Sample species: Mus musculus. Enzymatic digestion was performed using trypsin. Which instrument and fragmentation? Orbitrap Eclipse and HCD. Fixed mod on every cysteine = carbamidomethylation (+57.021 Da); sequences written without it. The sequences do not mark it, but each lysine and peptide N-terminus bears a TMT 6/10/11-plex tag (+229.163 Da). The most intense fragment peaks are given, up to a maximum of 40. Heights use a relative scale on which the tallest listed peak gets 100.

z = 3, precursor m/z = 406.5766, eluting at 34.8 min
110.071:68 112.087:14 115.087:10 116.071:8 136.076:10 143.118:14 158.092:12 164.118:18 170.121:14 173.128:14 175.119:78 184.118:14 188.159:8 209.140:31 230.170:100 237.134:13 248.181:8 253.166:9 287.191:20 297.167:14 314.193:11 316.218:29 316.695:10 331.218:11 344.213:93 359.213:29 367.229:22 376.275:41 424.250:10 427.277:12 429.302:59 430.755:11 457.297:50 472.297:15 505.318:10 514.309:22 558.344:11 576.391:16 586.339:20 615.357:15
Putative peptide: GGLETSLRR (confidence 99%)
Elemental formula: C48[13C]4H93N16[15N]O16; Calculated monoisotopic mass: 1216.7091 Da; Precursor mass error: -0.9 ppm; Backbone bonds with an ion: 6 of 8; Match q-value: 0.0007; Observed mass: 1216.708 Da; Residues whose order the peaks leave open: T5-L7
Labelled peaks:
110.071 68 ?
112.087 14 imm. R-NH3
115.087 10 ?
116.071 8 ?
136.076 10 ?
143.118 14 ?
158.092 12 y1-NH3
164.118 18 ?
170.121 14 ?
173.128 14 ?
175.119 78 y1
184.118 14 ?
188.159 8 ?
209.140 31 ?
230.170 100 tag ion
237.134 13 ?
248.181 8 ?
253.166 9 ?
287.191 20 b1
297.167 14 ?
314.193 11 y2-NH3
316.218 29 a2
316.695 10 y5^2
331.218 11 y2
344.213 93 b2
359.213 29 ?
367.229 22 ?
376.275 41 ?
424.250 10 ?
427.277 12 y3-NH3
429.302 59 a3
430.755 11 ?
457.297 50 b3
472.297 15 ?
505.318 10 ?
514.309 22 y4-NH3
558.344 11 a4
576.391 16 ?
586.339 20 b4
615.357 15 y5-NH3